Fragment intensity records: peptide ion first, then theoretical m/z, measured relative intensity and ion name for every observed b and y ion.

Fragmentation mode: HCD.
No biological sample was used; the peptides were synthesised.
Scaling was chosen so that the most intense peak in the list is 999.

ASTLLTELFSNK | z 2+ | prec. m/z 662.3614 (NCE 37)
147.113 227 y1
159.076 177 b2
260.124 300 b3
261.156 579 y2
348.188 999 y3
373.208 165 b4
495.256 802 y4
608.340 460 y5
737.383 320 y6
838.430 961 y7
951.515 724 y8
1064.599 160 y9
1165.646 75 y10

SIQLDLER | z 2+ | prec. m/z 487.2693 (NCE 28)
175.119 74 y1
201.123 345 b2
266.640 14 y4++
304.162 109 y2
323.182 6 y5++
329.182 156 b3
387.211 124 y6++
417.246 154 y3
442.266 14 b4
443.753 20 y7++
532.273 323 y4
557.293 5 b5
645.357 570 y5
773.415 999 y6

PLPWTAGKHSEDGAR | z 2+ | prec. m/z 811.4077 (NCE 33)
175.119 48 y1
211.144 95 b2
303.178 178 y3
308.197 24 b3
418.204 32 y4
514.249 26 y10++
564.773 97 y11++
634.279 68 y6
657.813 56 y12++
706.339 999 y13++
762.881 95 y14++
771.338 160 y7
899.433 37 y8
956.454 181 y9
1027.492 149 y10
1128.539 235 y11
1314.619 58 y12
1319.638 28 b12
1411.671 129 y13

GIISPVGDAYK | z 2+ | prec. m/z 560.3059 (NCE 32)
147.113 46 y1
171.113 269 b2
284.197 197 b3
310.176 48 y2
326.669 4 y6++
371.229 114 b4
375.195 716 y7++
381.213 124 y3
418.711 110 y8++
468.282 2 b5
496.240 35 y4
553.262 286 y5
652.330 133 y6
749.383 999 y7
836.415 917 y8
949.499 312 y9